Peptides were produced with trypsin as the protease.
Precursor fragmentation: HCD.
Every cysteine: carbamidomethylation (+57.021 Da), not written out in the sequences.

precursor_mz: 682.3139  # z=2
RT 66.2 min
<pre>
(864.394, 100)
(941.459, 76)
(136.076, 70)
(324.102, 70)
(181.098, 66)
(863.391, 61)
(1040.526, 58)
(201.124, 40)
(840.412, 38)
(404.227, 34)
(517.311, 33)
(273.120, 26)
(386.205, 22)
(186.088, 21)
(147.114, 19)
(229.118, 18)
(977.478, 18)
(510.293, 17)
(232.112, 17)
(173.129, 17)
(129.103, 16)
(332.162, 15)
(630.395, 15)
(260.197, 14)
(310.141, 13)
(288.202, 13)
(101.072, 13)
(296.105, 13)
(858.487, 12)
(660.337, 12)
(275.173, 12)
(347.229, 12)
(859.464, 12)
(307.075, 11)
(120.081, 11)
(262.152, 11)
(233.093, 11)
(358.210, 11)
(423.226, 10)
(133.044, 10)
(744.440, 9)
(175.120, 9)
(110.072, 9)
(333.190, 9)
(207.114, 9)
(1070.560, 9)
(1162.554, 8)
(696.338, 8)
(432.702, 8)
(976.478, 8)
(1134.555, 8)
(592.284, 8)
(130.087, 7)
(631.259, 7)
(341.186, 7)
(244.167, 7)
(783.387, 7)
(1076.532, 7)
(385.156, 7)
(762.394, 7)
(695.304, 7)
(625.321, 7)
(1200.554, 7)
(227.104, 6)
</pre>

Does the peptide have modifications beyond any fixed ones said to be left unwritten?
Negative.

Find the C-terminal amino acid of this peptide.
Lysine, symbol K.

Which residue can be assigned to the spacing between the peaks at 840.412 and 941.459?
The gap equals 101.047 and corresponds to threonine (T), which has a residue mass of 101.048.

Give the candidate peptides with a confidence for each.
YCVTGSADYSIK (prob. 0.99)

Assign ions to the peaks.
129.103 y1-H2O | 130.087 y1-NH3 | 133.044 imm(C(cam)) | 136.076 imm(Y) | 147.114 y1 | 260.197 y2 | 296.105 a2 | 324.102 b2 | 347.229 y3 | 510.293 y4 | 625.321 y5 | 783.387 y7 | 840.412 y8 | 941.459 y9 | 1040.526 y10 | 1200.554 y11

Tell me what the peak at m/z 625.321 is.
The identity of the m/z 625.321 peak is y5: the last 5 residues (DYSIK), charge 1+.

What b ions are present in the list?
b2.